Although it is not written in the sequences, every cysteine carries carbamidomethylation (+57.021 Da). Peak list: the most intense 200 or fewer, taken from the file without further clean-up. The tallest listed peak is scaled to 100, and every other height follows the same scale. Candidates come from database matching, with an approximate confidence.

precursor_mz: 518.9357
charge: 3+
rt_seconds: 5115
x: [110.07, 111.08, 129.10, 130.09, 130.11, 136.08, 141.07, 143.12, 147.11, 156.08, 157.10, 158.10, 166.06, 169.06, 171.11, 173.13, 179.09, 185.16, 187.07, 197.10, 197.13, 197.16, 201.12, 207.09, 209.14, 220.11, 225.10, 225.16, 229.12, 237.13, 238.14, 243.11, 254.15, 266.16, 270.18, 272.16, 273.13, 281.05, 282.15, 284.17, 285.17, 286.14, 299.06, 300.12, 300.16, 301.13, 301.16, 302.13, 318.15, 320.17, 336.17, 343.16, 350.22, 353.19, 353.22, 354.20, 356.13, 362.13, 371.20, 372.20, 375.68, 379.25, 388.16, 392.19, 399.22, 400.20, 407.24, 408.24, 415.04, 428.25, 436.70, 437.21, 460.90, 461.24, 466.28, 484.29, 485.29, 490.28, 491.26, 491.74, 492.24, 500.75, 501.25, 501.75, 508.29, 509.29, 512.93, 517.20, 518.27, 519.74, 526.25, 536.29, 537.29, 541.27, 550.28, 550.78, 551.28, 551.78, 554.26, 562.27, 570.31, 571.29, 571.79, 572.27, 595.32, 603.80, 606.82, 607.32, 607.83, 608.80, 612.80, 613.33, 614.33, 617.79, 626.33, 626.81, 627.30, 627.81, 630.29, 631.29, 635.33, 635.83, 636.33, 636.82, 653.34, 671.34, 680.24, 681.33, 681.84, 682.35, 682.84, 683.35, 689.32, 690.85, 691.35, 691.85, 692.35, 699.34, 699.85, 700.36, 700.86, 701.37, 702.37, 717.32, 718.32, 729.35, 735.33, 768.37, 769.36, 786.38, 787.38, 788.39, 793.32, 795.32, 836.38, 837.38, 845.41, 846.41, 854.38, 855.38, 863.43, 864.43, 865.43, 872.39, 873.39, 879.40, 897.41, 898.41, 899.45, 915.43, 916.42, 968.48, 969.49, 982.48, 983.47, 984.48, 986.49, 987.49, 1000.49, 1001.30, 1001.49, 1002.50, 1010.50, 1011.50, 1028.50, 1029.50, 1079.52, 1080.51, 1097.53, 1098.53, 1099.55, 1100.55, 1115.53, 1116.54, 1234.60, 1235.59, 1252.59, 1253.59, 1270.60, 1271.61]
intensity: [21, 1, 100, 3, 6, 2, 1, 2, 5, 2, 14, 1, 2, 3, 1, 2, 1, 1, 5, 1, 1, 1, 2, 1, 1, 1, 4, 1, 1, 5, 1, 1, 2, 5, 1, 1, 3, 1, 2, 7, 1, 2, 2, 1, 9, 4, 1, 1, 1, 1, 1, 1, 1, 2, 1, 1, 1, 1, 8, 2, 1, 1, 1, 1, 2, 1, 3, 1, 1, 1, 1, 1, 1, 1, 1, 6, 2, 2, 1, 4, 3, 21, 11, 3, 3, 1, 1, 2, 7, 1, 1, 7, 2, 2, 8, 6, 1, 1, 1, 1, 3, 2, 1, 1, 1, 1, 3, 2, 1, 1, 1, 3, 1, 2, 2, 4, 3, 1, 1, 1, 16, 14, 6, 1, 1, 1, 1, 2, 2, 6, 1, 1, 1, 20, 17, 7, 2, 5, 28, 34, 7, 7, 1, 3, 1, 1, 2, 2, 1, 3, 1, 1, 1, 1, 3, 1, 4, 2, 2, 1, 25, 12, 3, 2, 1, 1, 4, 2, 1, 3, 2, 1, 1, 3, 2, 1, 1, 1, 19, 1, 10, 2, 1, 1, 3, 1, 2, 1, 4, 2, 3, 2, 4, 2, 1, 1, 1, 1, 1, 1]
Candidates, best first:
- GVEGLVHYSEISHK: 98%
Mass error: +0.9 ppm
Matched intensity: 78%
Cleavages seen: 12 of 13
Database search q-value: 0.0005
Ions assigned:
110.07	imm H
111.08	imm H+i
129.10	a2
130.09	y1-NH3
130.11	a2+i
136.08	imm Y
143.12	int(GL-CO)
147.11	y1
157.10	b2
158.10	b2+i
169.06	int(EG-H2O)
171.11	int(GL)
173.13	int(IS-CO)
187.07	int(EG)
197.10	int(SH-CO)
201.12	int(IS)
207.09	int(SH-H2O)
209.14	int(VH-CO)
225.10	int(SH)
229.12	int(VE)
237.13	int(VH)
238.14	int(VH)+i
266.16	y2-H2O
270.18	int(GLV)
273.13	int(HY-CO)
282.15	int(EGL-H2O)
284.17	y2
285.17	y2+i
286.14	b3
300.16	int(EGL)
301.13	int(HY)
301.16	int(EGL)+i
302.13	int(HY)+i
343.16	b4
350.22	int(LVH)
371.20	y3
372.20	y3+i
388.16	int(HYS)
399.22	int(VEGL)
400.20	int(VHY)
407.24	int(GLVH)
408.24	int(GLVH)+i
466.28	y4-H2O
484.29	y4
485.29	y4+i
491.74	y8-H2O^2
492.24	y8-H2O^2+i
500.75	y8^2
501.25	y8^2+i
501.75	y8^2+2i
512.93	precursor-H2O^3
517.20	int(HYSE)
541.27	y9-H2O^2
550.28	y9^2
550.78	y9^2+i
551.28	y9^2+2i
595.32	y5-H2O
606.82	y10^2
607.32	y10^2+i
607.83	y10^2+2i
613.33	y5
614.33	y5+i
626.33	y11-H2O^2
635.33	y11^2
635.83	y11^2+i
636.33	y11^2+2i
682.35	y6-H2O
683.35	y6-H2O+i
690.85	y12-H2O^2
691.35	y12-H2O^2+i
691.85	y12-H2O^2+2i
692.35	y12-H2O^2+3i
699.85	y12^2
700.36	y6
701.37	y6+i
702.37	y6+2i
845.41	y7-H2O
846.41	y7-H2O+i
863.43	y7
864.43	y7+i
865.43	y7+2i
982.48	y8-H2O
983.47	y8-H2O+i
984.48	y8-H2O+2i
1000.49	y8
1001.49	y8+i
1002.50	y8+2i
1099.55	y9
1100.55	y9+i

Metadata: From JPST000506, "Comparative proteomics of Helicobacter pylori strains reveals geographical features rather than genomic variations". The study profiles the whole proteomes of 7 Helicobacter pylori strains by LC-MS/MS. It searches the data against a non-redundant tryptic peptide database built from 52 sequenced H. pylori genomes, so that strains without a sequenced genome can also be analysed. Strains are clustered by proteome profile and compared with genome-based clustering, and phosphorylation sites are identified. For digestion, trypsin was used.